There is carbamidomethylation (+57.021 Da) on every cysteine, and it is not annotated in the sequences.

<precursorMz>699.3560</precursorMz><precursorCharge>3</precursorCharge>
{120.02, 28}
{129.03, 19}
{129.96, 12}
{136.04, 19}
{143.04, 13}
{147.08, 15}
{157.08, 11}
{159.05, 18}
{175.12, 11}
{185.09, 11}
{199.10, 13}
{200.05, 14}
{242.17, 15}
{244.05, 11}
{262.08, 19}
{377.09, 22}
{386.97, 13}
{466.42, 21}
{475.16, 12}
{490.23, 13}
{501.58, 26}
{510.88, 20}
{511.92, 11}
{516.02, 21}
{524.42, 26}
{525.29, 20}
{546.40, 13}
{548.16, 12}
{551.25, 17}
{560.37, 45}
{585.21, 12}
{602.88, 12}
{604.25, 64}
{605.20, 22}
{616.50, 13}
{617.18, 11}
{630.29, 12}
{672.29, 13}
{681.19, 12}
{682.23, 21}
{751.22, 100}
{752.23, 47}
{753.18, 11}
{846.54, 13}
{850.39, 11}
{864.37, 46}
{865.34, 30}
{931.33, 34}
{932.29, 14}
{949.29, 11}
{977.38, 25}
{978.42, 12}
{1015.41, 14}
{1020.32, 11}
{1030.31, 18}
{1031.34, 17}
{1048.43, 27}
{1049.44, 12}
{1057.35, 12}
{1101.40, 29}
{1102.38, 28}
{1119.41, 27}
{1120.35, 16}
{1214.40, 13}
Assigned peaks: {"y1": 147.08, "y2": 262.08, "y3": 377.09, "y4": 490.23, "y6": 604.25, "y7": 751.22, "y8": 864.37, "y9": 977.38, "y12(2+)": 602.88, "y16(2+)": 846.54, "b9": 949.29, "b9(2+)": 475.16, "b11": 1119.41, "b11(2+)": 560.37, "y1-H2O": 129.03, "y2-H2O": 244.05, "b6-H2O": 630.29, "b9-H2O": 931.33, "b11-H2O": 1101.40, "b11-H2O(2+)": 551.25, "a2": 159.05, "b10 or y10": 1048.43, "imm(F)": 120.02, "y6+i": 605.20, "y7+i": 752.23, "y8+i": 865.34, "y9+i": 978.42, "b11+i": 1120.35}
Putative IDs:
1. EGAM(ox)SRPFGVALLFGGIDDK | 0.99
Mods: oxidation on M4 | Molecular formula: C93H146N24O29S | Error: +2.5 ppm | Bonds covered: 11 of 19 | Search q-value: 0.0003 | Protein match: Proteasome subunit alpha type (A0A913XI69) | Residues: 130-149 | Neutral mass: 2095.046 Da | Order taken from the database: E1-M4, S5-F8, V10-A11

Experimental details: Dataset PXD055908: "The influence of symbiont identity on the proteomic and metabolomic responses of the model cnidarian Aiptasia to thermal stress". The sample comes from Exaiptasia diaphana. Host fraction separated from symbionts by centrifugation, freeze-dried; proteins from metabolite-extraction pellet by filter-aided prep (SDC, reduction, alkylation, trypsin), C18 desalting; nanoLC C18 gradient, Orbitrap Fusion Lumos DDA top-20 HCD, ion-trap MS2. The peptides come from proteins digested with trypsin. Fragmentation was carried out by HCD, with Orbitrap Fusion Lumos as the instrument. MS2 resolution: low (0.5 m/z tolerance).